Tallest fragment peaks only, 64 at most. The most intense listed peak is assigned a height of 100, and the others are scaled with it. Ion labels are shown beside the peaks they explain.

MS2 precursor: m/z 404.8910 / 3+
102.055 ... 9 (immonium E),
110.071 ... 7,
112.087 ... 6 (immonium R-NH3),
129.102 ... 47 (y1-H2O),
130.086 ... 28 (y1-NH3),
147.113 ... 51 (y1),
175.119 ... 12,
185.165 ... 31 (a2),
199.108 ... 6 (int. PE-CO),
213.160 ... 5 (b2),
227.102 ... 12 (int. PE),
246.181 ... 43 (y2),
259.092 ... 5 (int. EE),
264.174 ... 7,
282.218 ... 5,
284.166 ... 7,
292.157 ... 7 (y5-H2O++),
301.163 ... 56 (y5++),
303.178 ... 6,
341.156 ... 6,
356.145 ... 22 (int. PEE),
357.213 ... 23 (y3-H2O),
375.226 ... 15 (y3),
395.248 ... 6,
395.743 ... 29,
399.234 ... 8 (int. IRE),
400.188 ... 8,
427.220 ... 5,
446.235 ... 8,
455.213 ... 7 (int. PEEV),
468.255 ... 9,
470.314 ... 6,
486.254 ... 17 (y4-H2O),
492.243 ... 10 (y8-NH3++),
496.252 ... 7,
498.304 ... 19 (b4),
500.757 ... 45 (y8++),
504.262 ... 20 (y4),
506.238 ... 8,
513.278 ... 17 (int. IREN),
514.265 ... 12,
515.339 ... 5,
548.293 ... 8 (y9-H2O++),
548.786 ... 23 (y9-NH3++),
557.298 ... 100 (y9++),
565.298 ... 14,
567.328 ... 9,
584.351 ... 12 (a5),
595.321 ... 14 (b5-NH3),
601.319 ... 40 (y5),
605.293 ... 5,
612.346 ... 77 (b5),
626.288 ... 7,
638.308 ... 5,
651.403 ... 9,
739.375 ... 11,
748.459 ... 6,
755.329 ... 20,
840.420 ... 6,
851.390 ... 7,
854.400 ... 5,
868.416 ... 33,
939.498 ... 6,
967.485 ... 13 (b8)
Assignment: VIRENPEEVK (very strong)
Modified residues: none | Chemical formula: C52H89N15O18 | Monoisotopic mass: 1211.6510 Da | Share of listed intensity explained: 73% | Backbone bonds with an ion: 8 of 9 | Measured neutral mass: 1211.651 Da

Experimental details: The biological source of the sample is Akkermansia muciniphila ATCC BAA-835. Recorded for this sample: strain: MucT (ATCC BAA-835); material: cells; medium: basal medium; treatment: vehicle control; time: 21 h. Proteins were subjected to digestion with trypsin. Note that the data were acquired on Orbitrap Exploris 480 with HCD fragmentation.